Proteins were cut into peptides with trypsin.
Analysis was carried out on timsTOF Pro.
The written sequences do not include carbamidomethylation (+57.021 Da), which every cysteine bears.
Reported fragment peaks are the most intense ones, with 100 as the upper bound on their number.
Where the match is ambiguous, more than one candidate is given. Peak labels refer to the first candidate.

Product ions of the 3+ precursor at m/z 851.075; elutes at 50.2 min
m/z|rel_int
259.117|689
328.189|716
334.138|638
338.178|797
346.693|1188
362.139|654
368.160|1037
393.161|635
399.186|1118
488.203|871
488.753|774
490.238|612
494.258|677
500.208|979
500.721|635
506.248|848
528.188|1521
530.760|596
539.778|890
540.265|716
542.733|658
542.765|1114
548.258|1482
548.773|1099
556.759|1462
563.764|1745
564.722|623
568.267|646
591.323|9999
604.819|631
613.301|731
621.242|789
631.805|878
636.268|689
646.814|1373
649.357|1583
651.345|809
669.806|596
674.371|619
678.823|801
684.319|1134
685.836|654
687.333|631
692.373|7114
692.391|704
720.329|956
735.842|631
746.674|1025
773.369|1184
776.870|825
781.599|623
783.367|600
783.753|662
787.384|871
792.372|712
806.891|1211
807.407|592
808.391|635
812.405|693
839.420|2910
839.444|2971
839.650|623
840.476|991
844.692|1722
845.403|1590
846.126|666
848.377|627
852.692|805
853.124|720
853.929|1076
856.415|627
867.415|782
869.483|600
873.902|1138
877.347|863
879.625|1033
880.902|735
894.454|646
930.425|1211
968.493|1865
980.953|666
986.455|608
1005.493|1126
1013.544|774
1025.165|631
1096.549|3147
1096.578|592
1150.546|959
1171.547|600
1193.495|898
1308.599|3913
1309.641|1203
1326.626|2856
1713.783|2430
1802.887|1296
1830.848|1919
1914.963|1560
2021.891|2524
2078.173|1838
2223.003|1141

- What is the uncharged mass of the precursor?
  Mass (neutral) 2550.203 Da, computed as (m/z − 1.00728) × 3.

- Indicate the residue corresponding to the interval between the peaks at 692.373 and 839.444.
  Between the peaks lies a gap of 147.071, matching phenylalanine (F), for which the residue mass is 147.068.

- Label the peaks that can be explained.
  338.178 is y2; 591.323 is y5; 692.373 is y6; 346.693 is y6^2; 839.444 is y7; 968.493 is y8; 1096.549 is y9; 548.773 is y9^2; 362.139 is b3; 500.208 is b9^2; 556.759 is b10^2; 613.301 is b11^2; 1326.626 is b12; 792.372 is b14^2; 930.425 is b16^2; 980.953 is b17^2; 674.371 is y6-H2O; 539.778 is y9-H2O^2; 540.265 is y9-NH3^2; 1308.599 is y11-H2O; 399.186 is b4-CH4SO; 684.319 is b7-CH4SO; 783.367 is b14-H2O^2; 848.377 is b15-NH3^2; 334.138 is a3; 845.403 is prec-NH3^3; 488.203 is int TEQE

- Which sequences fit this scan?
  VDM[Oxidation]TGEVHNLITEQEFTPGVYR [high]

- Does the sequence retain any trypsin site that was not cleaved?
  Missed sites: 0.